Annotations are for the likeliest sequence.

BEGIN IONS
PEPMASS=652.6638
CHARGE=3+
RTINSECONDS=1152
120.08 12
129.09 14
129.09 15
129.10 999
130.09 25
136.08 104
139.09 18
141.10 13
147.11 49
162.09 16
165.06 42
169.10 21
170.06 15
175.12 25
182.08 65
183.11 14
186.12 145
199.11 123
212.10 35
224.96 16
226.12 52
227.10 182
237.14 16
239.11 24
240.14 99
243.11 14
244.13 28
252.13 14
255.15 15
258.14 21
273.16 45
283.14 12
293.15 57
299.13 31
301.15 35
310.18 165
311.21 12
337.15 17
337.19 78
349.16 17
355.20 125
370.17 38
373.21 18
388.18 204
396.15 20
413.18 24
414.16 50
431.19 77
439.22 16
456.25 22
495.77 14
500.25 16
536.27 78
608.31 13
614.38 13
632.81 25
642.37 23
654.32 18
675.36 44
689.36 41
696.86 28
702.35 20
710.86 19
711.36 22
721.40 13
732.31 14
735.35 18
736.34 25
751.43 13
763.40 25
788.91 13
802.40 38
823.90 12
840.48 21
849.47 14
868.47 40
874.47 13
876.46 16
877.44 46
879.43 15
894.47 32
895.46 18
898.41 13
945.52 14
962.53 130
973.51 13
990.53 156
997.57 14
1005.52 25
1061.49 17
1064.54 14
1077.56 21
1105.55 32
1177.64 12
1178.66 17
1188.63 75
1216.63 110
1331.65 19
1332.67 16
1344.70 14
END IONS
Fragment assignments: 182.08 is y1, 310.18 is y2, 439.22 is y3, 536.27 is y4, 874.47 is y8, 1177.64 is y10, 763.40 is y13++, 431.19 is b4, 654.32 is b12++, 710.86 is b13++, 823.90 is b15++, 293.15 is y2-NH3, 689.36 is y6-NH3, 876.46 is y15-NH3++, 170.06 is b2-H2O, 299.13 is b3-NH3, 413.18 is b4-H2O, 414.16 is b4-NH3, 702.35 is b13-NH3++, 879.43 is b16-NH3++, 120.08 is F immonium, 136.08 is Y immonium, 711.36 is b13++ 13C
Proposed peptide: [Carbamyl]-SGKDPNHFRPAGLPEKY [moderate]
Observed mass: 1954.970 Da

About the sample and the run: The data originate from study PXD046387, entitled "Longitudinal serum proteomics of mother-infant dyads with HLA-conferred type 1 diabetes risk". The sample originates from Homo sapiens. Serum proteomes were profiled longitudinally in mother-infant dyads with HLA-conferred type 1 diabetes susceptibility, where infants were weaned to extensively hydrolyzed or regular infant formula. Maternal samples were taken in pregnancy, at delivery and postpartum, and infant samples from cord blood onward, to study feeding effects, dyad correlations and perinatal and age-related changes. Sample conditions: material: serum; clinical group: HLA-conferred type 1 diabetes risk; time: time of delivery. Proteins were proteolysed with trypsin. Recorded with HCD fragmentation (instrument: Q Exactive HF).